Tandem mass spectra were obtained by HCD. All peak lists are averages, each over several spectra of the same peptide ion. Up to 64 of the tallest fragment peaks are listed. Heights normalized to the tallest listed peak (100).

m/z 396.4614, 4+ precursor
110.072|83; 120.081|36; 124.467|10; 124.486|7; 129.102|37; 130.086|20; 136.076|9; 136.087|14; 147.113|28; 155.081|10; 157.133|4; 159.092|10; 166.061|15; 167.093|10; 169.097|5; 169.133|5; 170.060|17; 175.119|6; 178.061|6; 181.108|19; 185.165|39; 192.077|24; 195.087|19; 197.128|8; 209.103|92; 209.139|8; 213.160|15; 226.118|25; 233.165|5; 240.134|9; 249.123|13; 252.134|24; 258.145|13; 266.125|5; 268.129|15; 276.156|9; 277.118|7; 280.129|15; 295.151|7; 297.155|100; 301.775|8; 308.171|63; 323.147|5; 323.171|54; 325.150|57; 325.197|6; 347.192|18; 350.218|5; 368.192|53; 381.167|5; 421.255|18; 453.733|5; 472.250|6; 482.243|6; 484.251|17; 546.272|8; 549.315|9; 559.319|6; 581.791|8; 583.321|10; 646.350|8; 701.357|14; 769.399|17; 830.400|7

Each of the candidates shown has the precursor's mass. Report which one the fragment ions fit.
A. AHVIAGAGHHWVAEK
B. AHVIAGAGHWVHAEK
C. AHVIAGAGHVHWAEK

B
Matches among the b and y ions: 12 for A, 14 for B and 12 for C.

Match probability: 99%
Explained peaks:
* 110.072 = imm(H)
* 129.102 = y1-H2O+
* 130.086 = y1-NH3+
* 147.113 = y1+
* 159.092 = imm(W)
* 181.108 = a2+
* 209.103 = b2+
* 258.145 = y2-H2O+
* 266.125 = internal AGH
* 276.156 = y2+
* 308.171 = b3+
* 323.147 = internal GAGH
* 347.192 = y3+
* 350.218 = internal HVI
* 381.167 = internal GHW
* 421.255 = b4+
* 453.733 = y7++
* 482.243 = y8++
* 484.251 = y4+
* 546.272 = y10++
* 549.315 = b6+
* 581.791 = y11++
* 583.321 = y5+
* 769.399 = y6+